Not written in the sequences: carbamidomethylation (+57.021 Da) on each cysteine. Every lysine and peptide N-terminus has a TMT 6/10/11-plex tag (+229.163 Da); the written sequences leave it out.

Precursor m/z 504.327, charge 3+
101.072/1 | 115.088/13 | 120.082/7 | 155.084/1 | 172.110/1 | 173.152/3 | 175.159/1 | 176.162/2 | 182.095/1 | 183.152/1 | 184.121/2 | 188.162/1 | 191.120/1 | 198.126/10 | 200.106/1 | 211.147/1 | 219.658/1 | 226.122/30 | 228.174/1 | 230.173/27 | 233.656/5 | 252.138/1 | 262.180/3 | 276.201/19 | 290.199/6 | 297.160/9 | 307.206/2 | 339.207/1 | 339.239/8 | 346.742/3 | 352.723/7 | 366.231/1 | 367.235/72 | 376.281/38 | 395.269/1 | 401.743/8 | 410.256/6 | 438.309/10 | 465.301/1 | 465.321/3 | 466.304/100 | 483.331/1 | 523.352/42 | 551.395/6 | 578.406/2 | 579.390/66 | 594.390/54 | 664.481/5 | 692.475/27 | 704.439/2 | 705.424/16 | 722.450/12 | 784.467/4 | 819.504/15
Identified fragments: 376.281 (y1 +K), 523.352 (y2 +F), 262.180 (y2++), 594.390 (y3 +A), 722.450 (y4 +Q), 819.504 (y5 +P), 410.256 (y5++), 367.235 (b1 +H), 184.121 (b1++), 466.304 (b2 +V), 233.656 (b2++), 579.390 (b3 +I), 290.199 (b3++), 692.475 (b4 +L), 346.742 (b4++), 395.269 (b5++ +P), 704.439 (y4-H2O), 705.424 (y4-NH3), 401.743 (y5-NH3++), 339.239 (a1), 438.309 (a2), 551.395 (a3), 664.481 (a4), 172.110 (internal-QA-CO), 183.152 (internal-LP-CO), 198.126 (internal-PQ-CO), 200.106 (internal-QA), 211.147 (internal-LP), 226.122 (internal-PQ), 297.160 (internal-PQA), 339.207 (internal-LPQ), 101.072 (imm. Q), 120.082 (imm. F), 230.173 (tag ion)
Candidate: HVILPQAFK
Conf.: very strong, 99%
PTMs: only the fixed ones
Intensity explained: 90%
Protein match: Polar amino acid ABC transporter, inner membrane subunit (Dhaf_4751, B8FYZ4)
Protein positions: 139-147
Species: Desulfitobacterium hafniense
Neutral mass: 1509.959 Da
Residues whose order the peaks leave open: none

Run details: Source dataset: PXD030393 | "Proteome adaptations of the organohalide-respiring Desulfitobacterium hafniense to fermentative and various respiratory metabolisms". Sample origin: Desulfitobacterium hafniense DCB-2. Sample conditions: strain: DCB-2; material: cells; extract: OFF-Gel peptide fraction; fraction: 12. The protein sample was treated with trypsin for digestion. Spectra were recorded on Orbitrap Fusion Lumos using HCD fragmentation.